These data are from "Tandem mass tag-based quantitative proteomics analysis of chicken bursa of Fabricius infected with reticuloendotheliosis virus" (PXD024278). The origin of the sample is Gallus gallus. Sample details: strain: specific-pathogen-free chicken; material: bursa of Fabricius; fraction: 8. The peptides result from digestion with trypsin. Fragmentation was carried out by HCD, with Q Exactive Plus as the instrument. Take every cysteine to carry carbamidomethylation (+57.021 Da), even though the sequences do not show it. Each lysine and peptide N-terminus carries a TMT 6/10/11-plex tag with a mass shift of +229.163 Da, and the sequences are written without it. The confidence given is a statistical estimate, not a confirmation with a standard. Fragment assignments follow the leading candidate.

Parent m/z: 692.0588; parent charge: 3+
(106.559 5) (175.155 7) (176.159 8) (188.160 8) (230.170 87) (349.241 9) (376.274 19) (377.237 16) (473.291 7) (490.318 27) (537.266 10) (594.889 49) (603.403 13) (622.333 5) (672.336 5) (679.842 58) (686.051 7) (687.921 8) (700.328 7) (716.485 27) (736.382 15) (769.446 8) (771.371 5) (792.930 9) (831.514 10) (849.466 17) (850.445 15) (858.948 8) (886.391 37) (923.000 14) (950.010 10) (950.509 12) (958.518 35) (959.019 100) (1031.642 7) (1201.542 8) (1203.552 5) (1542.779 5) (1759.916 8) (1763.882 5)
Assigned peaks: {"y1": 376.274, "y2": 490.318, "y3": 603.403, "y4": 716.485, "y5": 831.514, "y6^2": 594.889, "y8^2": 687.921, "y9^2": 769.446, "y10^2": 849.466, "b1": 377.237, "b2": 537.266, "b3": 700.328, "b4": 771.371, "b5": 886.391, "b6^2": 622.333, "b7^2": 679.842, "b8^2": 736.382, "b9^2": 792.930, "y2-NH3": 473.291, "a1": 349.241, "a3": 672.336, "precursor-H2O^3": 686.051, "tag ion": 230.170}
Best hit: FCYADKDLINK (confidence 0.99)
PTMs: only the fixed ones
Formula: C86[13C]12H155N18[15N]3O25S
Calculated mass: 2073.1537 Da
Share of listed intensity explained: 64%
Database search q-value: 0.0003
Protein: Multifunctional fusion protein (ALDH4A1, A0A1D5PXI1)
Residues: 82-92